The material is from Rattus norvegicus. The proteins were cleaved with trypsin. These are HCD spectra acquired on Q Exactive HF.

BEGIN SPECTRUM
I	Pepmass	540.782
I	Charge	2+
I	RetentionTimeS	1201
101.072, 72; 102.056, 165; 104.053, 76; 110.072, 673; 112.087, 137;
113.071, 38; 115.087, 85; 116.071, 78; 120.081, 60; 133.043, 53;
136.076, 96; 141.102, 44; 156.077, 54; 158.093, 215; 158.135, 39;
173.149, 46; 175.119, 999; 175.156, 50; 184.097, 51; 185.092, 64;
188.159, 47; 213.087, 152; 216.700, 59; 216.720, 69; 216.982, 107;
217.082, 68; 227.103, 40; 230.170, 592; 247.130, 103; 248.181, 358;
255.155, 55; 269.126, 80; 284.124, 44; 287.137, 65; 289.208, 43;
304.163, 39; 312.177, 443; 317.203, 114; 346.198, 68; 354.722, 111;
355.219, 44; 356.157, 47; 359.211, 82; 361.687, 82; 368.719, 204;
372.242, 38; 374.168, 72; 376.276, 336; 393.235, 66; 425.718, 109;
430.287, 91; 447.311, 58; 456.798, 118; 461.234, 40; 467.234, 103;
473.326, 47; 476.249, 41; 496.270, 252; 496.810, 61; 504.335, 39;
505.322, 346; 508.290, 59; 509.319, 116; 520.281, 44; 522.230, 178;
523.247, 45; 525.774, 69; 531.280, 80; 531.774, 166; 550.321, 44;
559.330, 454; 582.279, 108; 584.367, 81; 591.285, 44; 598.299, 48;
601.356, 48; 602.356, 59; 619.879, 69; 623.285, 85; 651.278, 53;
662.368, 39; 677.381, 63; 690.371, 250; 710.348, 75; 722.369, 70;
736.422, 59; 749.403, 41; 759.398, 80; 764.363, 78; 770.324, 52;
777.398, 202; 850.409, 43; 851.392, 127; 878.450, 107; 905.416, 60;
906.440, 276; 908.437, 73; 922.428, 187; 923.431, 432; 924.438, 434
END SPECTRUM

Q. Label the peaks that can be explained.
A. 175.119 = y1; 304.163 = y2; 522.230 = y4; 651.278 = y5; 764.363 = y6; 317.203 = b1; 430.287 = b2; 559.330 = b3; 690.371 = b4; 777.398 = b5; 906.440 = b6; 158.093 = y1-NH3; 287.137 = y2-NH3; 374.168 = y3-NH3; 759.398 = b5-H2O; 289.208 = a1; 749.403 = a5; 878.450 = a6; 531.774 = prec-H2O++; 102.056 = imm(E); 104.053 = imm(M); 112.087 = imm(R-NH3); 230.170 = intact tag

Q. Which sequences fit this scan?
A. [TMT6plex]-SLEMSER
Certainty: almost certain

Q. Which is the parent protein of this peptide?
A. cAMP-dependent protein kinase type II-alpha regulatory subunit (Prkar2a, P12368), residues 261 to 267.

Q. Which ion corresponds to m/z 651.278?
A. Peak at m/z 651.278, assigned y5: the last 5 residues (EMSER), charge 1+.

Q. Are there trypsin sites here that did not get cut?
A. None.